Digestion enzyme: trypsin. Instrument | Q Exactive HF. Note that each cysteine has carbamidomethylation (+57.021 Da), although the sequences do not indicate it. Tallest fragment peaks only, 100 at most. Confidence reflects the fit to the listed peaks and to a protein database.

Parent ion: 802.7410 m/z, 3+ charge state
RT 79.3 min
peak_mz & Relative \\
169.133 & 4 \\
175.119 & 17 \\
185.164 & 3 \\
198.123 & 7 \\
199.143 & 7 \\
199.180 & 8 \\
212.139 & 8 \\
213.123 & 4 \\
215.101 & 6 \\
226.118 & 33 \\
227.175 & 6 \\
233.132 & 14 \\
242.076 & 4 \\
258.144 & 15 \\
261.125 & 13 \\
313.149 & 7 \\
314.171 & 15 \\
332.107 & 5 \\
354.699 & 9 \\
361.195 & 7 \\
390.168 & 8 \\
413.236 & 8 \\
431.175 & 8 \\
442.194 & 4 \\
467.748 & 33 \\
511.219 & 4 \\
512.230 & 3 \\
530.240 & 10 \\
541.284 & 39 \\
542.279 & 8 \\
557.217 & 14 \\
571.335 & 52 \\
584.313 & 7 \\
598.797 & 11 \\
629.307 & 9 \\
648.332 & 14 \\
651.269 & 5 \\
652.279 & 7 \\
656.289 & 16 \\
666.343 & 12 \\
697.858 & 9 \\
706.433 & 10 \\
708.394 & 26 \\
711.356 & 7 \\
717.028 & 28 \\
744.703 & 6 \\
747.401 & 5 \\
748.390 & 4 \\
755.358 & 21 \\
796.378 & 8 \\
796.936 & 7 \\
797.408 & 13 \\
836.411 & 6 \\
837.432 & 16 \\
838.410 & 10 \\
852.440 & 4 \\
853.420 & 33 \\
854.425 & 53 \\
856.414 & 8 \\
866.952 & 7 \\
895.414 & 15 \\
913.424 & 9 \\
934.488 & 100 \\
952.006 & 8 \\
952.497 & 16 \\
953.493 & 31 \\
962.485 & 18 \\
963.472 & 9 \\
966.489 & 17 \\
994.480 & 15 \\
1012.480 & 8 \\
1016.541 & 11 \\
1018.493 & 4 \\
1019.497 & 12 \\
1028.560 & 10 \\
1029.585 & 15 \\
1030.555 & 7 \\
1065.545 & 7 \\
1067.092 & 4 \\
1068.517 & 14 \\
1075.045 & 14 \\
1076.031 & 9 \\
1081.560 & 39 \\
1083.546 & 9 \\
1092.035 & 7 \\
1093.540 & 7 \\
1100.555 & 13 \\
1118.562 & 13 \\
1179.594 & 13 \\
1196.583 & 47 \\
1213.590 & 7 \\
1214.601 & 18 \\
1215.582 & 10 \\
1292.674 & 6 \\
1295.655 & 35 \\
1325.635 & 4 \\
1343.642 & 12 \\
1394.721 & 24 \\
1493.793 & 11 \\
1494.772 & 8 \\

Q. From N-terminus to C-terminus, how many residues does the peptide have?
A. Residues: 21.

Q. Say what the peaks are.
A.
175.119 → y1 +R
361.195 → y2 +W
571.335 → y4 +PL
708.394 → y5 +H
354.699 → y5(2+)
837.432 → y6 +E
934.488 → y7 +P
467.748 → y7(2+)
1081.560 → y8 +F
541.284 → y8(2+)
1196.583 → y9 +D
598.797 → y9(2+)
1295.655 → y10 +V
648.332 → y10(2+)
1394.721 → y11 +V
697.858 → y11(2+)
1493.793 → y12 +V
747.401 → y12(2+)
796.936 → y13(2+) +V
962.485 → y16(2+) +SED
1075.045 → y18(2+) +PQ
717.028 → y18(3+)
258.144 → b3 +VGT
913.424 → b9
895.414 → b9-18
994.480 → b10-18
1093.540 → b11-18
198.123 → int PQ-28
199.143 → int VV
215.101 → int DV
226.118 → int PQ
313.149 → int PQS
314.171 → int DVV
332.107 → int SED
431.175 → int SEDV
442.194 → int PQSE
557.217 → int PQSED
656.289 → int PQSEDV

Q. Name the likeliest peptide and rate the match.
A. VGTPQSEDVVVVDFPEHPLWR (0.99)